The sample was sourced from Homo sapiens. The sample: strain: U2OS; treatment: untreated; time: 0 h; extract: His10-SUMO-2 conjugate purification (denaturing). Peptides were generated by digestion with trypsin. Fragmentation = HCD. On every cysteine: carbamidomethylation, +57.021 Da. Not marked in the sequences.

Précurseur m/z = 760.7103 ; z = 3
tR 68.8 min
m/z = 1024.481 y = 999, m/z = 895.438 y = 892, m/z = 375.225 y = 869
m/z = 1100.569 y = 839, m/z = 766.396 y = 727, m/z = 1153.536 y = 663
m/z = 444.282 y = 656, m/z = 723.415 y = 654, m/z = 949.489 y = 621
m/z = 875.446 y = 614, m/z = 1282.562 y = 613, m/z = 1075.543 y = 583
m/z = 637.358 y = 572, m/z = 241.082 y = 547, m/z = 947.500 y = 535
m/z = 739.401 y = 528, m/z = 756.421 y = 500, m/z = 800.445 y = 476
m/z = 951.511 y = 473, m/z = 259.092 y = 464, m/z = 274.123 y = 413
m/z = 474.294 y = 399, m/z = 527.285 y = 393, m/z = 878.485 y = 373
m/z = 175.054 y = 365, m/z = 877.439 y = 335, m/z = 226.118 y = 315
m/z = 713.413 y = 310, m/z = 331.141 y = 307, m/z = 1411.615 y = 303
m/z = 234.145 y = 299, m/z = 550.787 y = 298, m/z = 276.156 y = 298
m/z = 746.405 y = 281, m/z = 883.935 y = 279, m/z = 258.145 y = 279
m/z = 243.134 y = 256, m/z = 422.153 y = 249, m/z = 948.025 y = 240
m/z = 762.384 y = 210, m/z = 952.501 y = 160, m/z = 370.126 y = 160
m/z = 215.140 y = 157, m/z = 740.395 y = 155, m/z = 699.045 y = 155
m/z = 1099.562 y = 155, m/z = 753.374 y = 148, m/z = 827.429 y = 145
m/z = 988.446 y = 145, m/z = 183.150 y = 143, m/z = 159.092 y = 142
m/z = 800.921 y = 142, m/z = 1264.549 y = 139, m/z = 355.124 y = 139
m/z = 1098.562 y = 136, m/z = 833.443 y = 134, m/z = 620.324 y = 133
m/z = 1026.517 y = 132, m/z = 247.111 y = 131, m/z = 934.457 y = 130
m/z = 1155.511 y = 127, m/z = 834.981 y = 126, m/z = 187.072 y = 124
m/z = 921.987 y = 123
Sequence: [Carbamyl]-KKVEEVLEEEEEEYVVEK (0.99)
Chemical formula: C99H158N22O39
Calculated monoisotopic mass: 2279.1057 Da
Error: +1.5 ppm
Backbone bonds with an ion: 11 of 17
Protein: Chromobox protein homolog 1 (CBX1, P83916)
Taxon: Homo sapiens
Neutral mass: 2279.109 Da
Order not fixed by the main ion series: K1-V6, E17-K18
What each peak is:
y2-18	258.15
y2	276.16
y3	375.23
y4	474.29
y5-17	620.32
y5	637.36
b6-17	739.40
b6	756.42
y6	766.40
y7-18	877.44
y7	895.44
y8	1024.48
y9	1153.54
y10-18	1264.55
y10	1282.56
y11	1411.62